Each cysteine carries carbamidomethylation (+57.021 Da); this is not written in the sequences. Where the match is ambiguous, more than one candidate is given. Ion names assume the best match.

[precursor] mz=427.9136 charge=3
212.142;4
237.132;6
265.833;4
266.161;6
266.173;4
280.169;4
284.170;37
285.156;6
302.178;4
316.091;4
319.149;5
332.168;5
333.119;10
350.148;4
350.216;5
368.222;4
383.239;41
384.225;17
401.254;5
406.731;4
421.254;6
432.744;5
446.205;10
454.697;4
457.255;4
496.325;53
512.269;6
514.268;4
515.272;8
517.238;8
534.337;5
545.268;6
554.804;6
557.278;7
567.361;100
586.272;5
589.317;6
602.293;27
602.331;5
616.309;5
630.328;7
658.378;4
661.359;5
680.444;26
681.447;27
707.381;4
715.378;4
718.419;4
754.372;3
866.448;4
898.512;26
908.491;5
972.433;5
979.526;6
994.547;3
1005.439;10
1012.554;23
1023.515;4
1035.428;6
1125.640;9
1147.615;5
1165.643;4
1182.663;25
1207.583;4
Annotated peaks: 284.17: y2 +HK; 383.24: y3 +V; 496.33: y4 +L; 567.36: y5 +A; 680.44: y6 +L; 898.51: y7 +W[Dioxidation]; 1012.55: y8 +N; 1125.64: y9 +L; 1182.66: y10 +G; 384.23: b4; 602.29: b5 +W[Dioxidation]; 715.38: b6 +L; 266.16: y2-H2O; 554.80: y9-NH3++; 1165.64: y10-NH3; 285.16: int(GLN); 333.12: int(NW[Dioxidation]); 350.22: int(LVH); 421.25: int(ALVH); 446.21: int(LNW[Dioxidation]); 517.24: int(NW[Dioxidation]LA)
Candidate sequences:
1) VGLNW[Dioxidation]LALVHK - 90%
Chemical formula: C60H96N16O15
Bond coverage: 9 of 10
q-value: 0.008
Source protein: SWI/SNF-related matrix-associated actin-dependent regulator of chromatin subfamily A containing DEAD/H box 1 (Smarcad1, Q04692)
Observed mass: 1280.719 Da

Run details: Derived from Mus musculus. The study examines the role of Lima1 in mouse embryos and pluripotent stem cells, including its control by the naive pluripotency circuit and its function in membrane blebbing and mitochondrial energetics. This proteomics dataset identifies potential Lima1 interactors by proximity-dependent biotinylation followed by enrichment of biotinylated peptides. Conditions of this sample: treatment: proximity-dependent biotinylation of Lima1 interactors; extract: anti-biotin antibody enrichment of biotinylated peptides. enzyme=trypsin. Mass spectrometer: timsTOF Pro. These are deconvoluted peaks, so an ion of higher charge, the precursor included, can appear at its 1+ m/z.